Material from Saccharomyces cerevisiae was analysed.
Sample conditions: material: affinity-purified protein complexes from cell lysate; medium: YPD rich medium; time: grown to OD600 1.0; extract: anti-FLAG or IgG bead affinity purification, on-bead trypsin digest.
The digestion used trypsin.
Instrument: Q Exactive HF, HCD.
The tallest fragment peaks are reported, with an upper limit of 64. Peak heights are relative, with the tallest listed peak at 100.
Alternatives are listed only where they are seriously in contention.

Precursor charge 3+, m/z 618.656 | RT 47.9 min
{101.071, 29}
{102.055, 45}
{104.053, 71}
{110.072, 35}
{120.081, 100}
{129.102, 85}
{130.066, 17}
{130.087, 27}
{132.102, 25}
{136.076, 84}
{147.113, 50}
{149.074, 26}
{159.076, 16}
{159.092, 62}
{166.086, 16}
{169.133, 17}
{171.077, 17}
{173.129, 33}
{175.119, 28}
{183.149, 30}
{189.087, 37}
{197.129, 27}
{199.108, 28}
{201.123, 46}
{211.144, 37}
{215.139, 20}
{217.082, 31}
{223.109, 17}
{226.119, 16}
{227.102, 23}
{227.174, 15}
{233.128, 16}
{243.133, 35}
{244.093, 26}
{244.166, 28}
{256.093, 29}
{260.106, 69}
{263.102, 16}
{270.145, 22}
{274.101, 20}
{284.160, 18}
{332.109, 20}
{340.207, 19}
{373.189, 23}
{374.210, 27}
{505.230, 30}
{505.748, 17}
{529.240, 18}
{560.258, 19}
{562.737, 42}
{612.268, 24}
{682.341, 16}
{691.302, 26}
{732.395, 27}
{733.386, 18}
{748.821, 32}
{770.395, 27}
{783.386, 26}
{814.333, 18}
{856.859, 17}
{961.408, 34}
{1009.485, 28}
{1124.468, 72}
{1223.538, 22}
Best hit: KVDIFEIPETGEYSVK - 0.85
Molecular formula: C85H132N18O28 | Monoisotopic mass: 1852.9458 Da | Intensity explained: 26% | From protein: Fatty acid synthase subunit alpha (FAS2, P19097) | Location: 1151-1166 | Protein's organism: Saccharomyces cerevisiae | Measured neutral mass: 1852.946 Da | Residues whose order the peaks leave open: K1-E6, P8-E9, G11-V15
Ion assignments: F immonium (120.081), y1-H2O (129.102), Y immonium (136.076), y1 (147.113), E immonium (102.055), b2-NH3 (211.144), y9 (1009.485), y1-NH3 (130.087), b6 (732.395), y7 (783.386), y6 (682.341)